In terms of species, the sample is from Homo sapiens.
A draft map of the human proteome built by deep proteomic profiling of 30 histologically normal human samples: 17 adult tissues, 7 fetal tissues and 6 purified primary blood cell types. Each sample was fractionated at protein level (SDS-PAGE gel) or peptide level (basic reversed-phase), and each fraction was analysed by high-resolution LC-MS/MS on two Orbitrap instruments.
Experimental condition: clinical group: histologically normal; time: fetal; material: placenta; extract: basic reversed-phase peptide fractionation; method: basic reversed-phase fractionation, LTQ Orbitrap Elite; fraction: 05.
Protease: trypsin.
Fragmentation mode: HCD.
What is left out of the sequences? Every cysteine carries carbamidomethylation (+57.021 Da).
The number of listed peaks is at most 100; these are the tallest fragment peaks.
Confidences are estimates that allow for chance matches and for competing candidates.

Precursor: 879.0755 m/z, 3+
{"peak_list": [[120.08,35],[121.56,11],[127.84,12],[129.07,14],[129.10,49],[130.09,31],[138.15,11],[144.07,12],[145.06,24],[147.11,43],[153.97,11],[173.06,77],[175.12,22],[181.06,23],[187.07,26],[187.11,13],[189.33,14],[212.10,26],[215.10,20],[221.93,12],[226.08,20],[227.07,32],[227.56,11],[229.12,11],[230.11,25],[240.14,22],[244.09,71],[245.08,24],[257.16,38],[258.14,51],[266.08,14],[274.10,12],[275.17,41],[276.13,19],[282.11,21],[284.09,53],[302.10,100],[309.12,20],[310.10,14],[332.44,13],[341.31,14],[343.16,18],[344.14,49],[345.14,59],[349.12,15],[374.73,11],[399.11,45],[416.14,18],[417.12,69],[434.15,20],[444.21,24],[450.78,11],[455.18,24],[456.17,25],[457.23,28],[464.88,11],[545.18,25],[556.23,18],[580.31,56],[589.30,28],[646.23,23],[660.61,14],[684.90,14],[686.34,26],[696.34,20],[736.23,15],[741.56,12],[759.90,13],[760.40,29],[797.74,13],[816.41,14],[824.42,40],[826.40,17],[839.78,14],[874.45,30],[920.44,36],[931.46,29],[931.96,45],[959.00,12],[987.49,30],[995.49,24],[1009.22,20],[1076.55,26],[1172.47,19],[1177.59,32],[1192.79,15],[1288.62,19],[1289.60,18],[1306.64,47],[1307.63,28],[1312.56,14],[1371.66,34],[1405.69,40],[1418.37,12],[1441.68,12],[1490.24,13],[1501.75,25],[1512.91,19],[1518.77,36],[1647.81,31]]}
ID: DGEDQTQDVELVETRPAGDGTFQK, 99%
Mods: none; Elemental formula: C109H171N31O45; Calculated monoisotopic mass: 2634.2045 Da; Matched intensity: 63%; Source protein: HLA class I histocompatibility antigen, alpha chain G (HLA-G, P17693); Protein positions: 244-267; Protein's organism: Homo sapiens; Stretches of unproven order: D1-G2, D8-V9, P16-D19, G20-F22
Assigned peaks:
147.11,y1
275.17,y2
580.31,y5
920.44,y9
1076.55,y10
1177.59,y11
589.30,y11(2+)
1306.64,y12
1405.69,y13
759.90,y14(2+)
824.42,y15(2+)
931.46,y17(2+)
995.49,y18(2+)
173.06,b2
302.10,b3
417.12,b4
545.18,b5
646.23,b6
129.10,y1-H2O
130.09,y1-NH3
257.16,y2-H2O
258.14,y2-NH3
1288.62,y12-H2O
1289.60,y12-NH3
284.09,b3-H2O
399.11,b4-H2O
1312.56,b12-NH3
145.06,a2
274.10,a3
129.07,int. AG
187.07,int. GE
187.11,int. DV-CO
212.10,int. QT-H2O
215.10,int. DV
227.07,int. ED-H2O
229.12,int. VE
230.11,int. QT
244.09,int. DQ
245.08,int. ED
276.13,int. FQ
343.16,int. QDV
344.14,int. DVE
345.14,int. DQT
444.21,int. TQDV
457.23,int. DVEL
120.08,Imm-F
931.96,y17(2+)+i